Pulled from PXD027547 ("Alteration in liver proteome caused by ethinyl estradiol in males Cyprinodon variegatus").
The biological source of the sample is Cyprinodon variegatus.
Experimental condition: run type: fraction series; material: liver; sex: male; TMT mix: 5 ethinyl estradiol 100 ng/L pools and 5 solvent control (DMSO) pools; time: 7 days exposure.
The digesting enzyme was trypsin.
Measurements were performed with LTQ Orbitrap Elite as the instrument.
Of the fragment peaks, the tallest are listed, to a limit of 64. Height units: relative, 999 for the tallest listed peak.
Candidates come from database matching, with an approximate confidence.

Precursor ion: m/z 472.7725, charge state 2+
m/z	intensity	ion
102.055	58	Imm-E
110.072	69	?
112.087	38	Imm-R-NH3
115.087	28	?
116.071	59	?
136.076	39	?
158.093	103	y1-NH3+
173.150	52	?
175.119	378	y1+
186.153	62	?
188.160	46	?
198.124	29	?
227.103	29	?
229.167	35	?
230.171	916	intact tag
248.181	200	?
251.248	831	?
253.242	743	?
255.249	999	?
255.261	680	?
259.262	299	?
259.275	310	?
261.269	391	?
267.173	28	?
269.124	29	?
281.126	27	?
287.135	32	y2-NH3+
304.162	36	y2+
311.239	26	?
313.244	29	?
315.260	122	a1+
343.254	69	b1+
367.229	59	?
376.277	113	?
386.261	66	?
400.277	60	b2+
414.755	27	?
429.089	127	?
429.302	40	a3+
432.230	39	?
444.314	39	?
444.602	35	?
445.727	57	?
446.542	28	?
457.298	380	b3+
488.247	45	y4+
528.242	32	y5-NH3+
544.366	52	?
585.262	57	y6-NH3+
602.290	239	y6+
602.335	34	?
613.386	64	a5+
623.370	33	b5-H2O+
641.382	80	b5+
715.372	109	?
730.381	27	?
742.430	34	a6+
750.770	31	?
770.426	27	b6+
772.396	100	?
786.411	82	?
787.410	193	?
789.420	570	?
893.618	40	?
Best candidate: (tmt)-IGGPSER
Match confidence: good
Formula: C37[13C]4H70N11[15N]O13
Calculated mass: 943.5290 Da
Cleavages seen: 5 of 6
Taxon: Cyprinodon variegatus